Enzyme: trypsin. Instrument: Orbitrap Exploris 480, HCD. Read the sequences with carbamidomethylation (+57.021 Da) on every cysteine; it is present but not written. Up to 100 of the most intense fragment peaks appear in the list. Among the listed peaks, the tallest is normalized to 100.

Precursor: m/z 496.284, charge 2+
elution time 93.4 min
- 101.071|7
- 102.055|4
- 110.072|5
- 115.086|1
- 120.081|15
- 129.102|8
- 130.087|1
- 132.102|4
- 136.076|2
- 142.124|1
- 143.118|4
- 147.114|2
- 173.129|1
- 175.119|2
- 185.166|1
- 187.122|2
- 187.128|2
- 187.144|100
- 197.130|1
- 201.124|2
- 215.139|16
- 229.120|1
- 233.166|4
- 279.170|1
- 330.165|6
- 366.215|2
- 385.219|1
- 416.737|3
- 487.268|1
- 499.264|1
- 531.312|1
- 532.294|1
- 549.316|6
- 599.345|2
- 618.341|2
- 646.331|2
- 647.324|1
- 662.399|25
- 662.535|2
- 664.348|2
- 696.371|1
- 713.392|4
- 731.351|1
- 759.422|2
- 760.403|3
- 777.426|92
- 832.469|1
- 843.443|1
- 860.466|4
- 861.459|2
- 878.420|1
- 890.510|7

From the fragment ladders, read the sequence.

The precursor at m/z 496.284, charge 2+, has a neutral mass of 990.553 Da.

Here is the y series, read from the C-terminus and starting from water plus a proton (19.018):
y1 132.102: +113.084 = L/I
y2 279.170: +147.068 = F
y4 549.316: +270.146 = maybe N + R; order not shown
y5 662.399: +113.083 = L/I
y6 777.426: +115.027 = D
y7 890.510: +113.084 = L/I
Subtracting the last y ion from MH+: 101.05 = T

b ions read from the N-terminal end; the starting point is a proton (1.007):
b2 215.139: +214.132 = maybe L/I + T; order not shown
b3 330.165: +115.026 = D
b5 599.345: +269.180 = maybe L/I + R; order not shown
b6 713.392: +114.047 = N
b7 860.466: +147.074 = F
Remaining mass between the last b ion and MH+ - H2O: 113.08 = L/I

Joining the ladders at b 599.345 and y 549.316: 156.09 = R

We match the spectrum to TLDIRNFL, calculated mass 990.550 Da. Caveat: nothing in these steps tells L from I.

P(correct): 99%
Peak identities: {"immonium F": 120.081, "y1": 132.102, "a2": 187.144, "b2-H2O": 197.130, "LD-CO internal": 201.124, "b2": 215.139, "LD internal": 229.120, "y2": 279.170, "b3": 330.165, "DIR internal": 385.219, "DIRN internal": 499.264, "y4-NH3": 532.294, "y4": 549.316, "b5": 599.345, "y5": 662.399, "b6-NH3": 696.371, "b6": 713.392, "y6-H2O": 759.422, "y6-NH3": 760.403, "y6": 777.426, "a7": 832.469, "b7-NH3": 843.443, "b7": 860.466, "y7": 890.510}